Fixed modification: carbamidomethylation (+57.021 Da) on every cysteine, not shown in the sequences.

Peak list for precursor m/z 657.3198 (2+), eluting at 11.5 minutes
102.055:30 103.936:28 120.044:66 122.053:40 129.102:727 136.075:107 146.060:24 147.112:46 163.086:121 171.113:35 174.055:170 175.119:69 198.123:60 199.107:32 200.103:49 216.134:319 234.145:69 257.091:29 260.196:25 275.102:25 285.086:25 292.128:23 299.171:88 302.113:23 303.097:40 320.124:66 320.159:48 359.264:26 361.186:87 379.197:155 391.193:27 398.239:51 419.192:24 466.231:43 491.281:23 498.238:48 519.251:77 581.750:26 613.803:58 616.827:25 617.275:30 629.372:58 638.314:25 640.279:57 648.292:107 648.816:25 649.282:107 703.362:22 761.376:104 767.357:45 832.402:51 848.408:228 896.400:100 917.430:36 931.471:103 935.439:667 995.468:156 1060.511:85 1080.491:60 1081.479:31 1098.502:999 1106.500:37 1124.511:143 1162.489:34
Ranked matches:
  SKYSSLEQSER [0.99]
Modified residues: none; Molecular formula: C54H88N16O22; Calculated monoisotopic mass: 1312.6259 Da; Precursor error: -0.7 ppm; Intensity explained: 52%; Bonds covered: 9 of 10; Residues the ladder does not order: S9-E10
Fragment ions:
| m/z | ion |
|---|---|
| 175.119 | y1 |
| 391.193 | y3 |
| 519.251 | y4 |
| 648.292 | y5 |
| 761.376 | y6 |
| 848.408 | y7 |
| 935.439 | y8 |
| 1098.502 | y9 |
| 613.803 | y10 2+ |
| 216.134 | b2 |
| 379.197 | b3 |
| 466.231 | b4 |
| 917.430 | y8-H2O |
| 1080.491 | y9-H2O |
| 1081.479 | y9-NH3 |
| 198.123 | b2-H2O |
| 199.107 | b2-NH3 |
| 361.186 | b3-H2O |
| 102.055 | imm. E |
| 136.075 | imm. Y |

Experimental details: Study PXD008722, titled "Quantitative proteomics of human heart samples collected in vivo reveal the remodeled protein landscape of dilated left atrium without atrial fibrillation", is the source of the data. The biological material was derived from Homo sapiens. Recorded for this sample: material: right atrium biopsy; clinical group: mitral valve regurgitation; fraction: 11. Cleavage enzyme: trypsin. Spectra were recorded on Q Exactive using HCD fragmentation.